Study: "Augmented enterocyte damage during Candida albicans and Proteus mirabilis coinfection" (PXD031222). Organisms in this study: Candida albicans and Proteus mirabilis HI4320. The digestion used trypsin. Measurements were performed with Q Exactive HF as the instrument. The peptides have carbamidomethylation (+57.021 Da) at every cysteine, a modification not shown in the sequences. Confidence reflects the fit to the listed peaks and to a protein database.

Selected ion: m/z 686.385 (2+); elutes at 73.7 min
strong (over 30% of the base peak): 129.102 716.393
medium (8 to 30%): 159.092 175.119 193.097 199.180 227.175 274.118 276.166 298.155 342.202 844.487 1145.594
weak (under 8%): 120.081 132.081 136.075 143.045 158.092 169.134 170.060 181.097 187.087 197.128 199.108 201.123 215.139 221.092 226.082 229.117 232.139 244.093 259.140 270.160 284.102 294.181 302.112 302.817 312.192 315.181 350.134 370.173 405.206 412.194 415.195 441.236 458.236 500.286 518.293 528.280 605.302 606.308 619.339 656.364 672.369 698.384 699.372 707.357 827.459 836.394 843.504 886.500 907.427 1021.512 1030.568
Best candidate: LLDWKPTIETR (50%) / ILDWKPTIETR (50%)
Mass alone cannot separate the I and L versions.
Fragment matches for the first candidate: 175.119 y1; 276.166 y2; 405.206 y3; 518.293 y4; 619.339 y5; 716.393 y6; 844.487 y7; 1030.568 y8; 1145.594 y9; 227.175 b2; 342.202 b3; 528.280 b4; 158.092 y1-NH3; 259.140 y2-NH3; 500.286 y4-H2O; 698.384 y6-H2O; 699.372 y6-NH3; 827.459 y7-NH3; 199.180 a2; 181.097 int PT-H2O; 197.128 int TI-H2O; 199.108 int PT; 201.123 int LD-CO; 215.139 int TI; 229.117 int LD; 274.118 int DW-CO; 294.181 int PTI-H2O; 302.112 int DW; 312.192 int PTI; 315.181 int WK; 415.195 int LDW; 441.236 int PTIE; 159.092 imm. W